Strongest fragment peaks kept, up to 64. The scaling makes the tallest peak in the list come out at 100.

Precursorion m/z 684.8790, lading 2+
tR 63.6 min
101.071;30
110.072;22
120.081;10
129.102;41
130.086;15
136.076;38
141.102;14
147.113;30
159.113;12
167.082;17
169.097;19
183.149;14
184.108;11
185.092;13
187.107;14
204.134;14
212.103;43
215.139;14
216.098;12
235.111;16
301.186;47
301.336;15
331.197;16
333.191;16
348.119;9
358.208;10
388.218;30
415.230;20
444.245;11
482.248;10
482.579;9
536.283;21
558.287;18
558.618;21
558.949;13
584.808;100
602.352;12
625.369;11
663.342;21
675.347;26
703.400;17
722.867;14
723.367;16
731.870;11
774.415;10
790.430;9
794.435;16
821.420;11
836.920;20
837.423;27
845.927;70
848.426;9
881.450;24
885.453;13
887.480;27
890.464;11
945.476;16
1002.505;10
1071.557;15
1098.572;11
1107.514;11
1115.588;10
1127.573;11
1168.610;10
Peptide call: KIEEMLPLGPNK [90%]
Formula: C61H105N15O18S | Error: -3.5 ppm | Source protein: Constitutive coactivator of peroxisome proliferator-activated receptor gamma (Fam120b, Q6RI63)
Peak labels: 129.102 = y1-H2O; 130.086 = y1-NH3; 147.113 = y1; 358.208 = y3; 415.230 = y4; 625.369 = y6; 1127.573 = y10
Probably co-isolated: ELEDLVRREHANIDAQSGSQAPNPSTTISPGK/5 at m/z 684.35, with 204.134 = y2; 301.186 = y3; 388.218 = y4; 602.352 = y6; 703.400 = y7; 790.430 = y8; 887.480 = y9; 1098.572 = y11

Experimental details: Sample origin: Mus musculus. Experimental condition: strain: C57BL/10J; extract: SDS lysate, MED FASP LysC and trypsin digest. The digest was prepared with trypsin. Instrument: Q Exactive HF (fragmentation by HCD).